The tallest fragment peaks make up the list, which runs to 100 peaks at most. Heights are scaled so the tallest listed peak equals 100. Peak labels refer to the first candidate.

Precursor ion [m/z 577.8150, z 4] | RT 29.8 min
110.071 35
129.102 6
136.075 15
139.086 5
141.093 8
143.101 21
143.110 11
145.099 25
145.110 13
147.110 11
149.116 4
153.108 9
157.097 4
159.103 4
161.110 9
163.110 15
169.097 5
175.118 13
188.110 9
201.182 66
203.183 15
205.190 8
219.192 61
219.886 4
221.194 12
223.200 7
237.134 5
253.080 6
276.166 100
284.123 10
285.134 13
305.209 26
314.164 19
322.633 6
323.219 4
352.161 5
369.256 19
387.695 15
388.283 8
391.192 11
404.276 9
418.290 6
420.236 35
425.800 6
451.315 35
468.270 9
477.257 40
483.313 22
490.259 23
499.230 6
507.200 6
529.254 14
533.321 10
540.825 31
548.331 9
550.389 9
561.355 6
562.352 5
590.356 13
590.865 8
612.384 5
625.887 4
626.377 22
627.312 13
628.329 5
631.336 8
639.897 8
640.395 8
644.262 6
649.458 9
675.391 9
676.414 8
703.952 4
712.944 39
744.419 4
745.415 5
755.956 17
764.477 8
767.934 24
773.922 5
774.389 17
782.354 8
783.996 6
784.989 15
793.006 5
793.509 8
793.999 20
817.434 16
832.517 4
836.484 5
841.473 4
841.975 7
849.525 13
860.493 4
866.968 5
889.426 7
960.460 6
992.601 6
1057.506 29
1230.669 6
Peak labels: 175.118 -> y1; 276.166 -> y2; 391.192 -> y3; 490.259 -> y4; 627.312 -> y5; 314.164 -> y5(2+); 774.389 -> y6; 387.695 -> y6(2+); 889.426 -> y7; 960.460 -> y8; 1057.506 -> y9; 529.254 -> y9(2+); 745.415 -> y10(2+); 773.922 -> y11(2+); 817.434 -> y12(2+); 866.968 -> y13(2+); 420.236 -> b1; 477.257 -> b2; 675.391 -> b4; 626.377 -> b7(2+); 767.934 -> b10(2+); 841.473 -> b11(2+); 744.419 -> b5-H2O; 548.331 -> a3; 284.123 -> internal-PAD; 352.161 -> internal-HVD; 499.230 -> internal-DFHV; 110.071 -> immonium H; 305.209 -> cleaved tag; 841.975 -> b11(2+) M+1
Peptide: (itraq8)-N(deam)GVVSGK(itraq8)PADFHVDTR, 99%
Elemental formula: C87[13C]14H162N28[15N]2O31; Intensity explained: 40%; Bond coverage: 15 of 15; Source protein: Putative filamin-A isoform X3 (C7M84_021887, A0A423U897); Organism: Penaeus vannamei; Observed mass: 2307.231 Da

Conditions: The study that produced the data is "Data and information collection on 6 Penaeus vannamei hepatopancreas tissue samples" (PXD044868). This sample is of Penaeus vannamei origin. Conditions of this sample: material: hepatopancreas; treatment: white spot syndrome virus infection; time: 12 h post infection. The peptides result from digestion with trypsin. For these measurements the instrument was Q Exactive HF.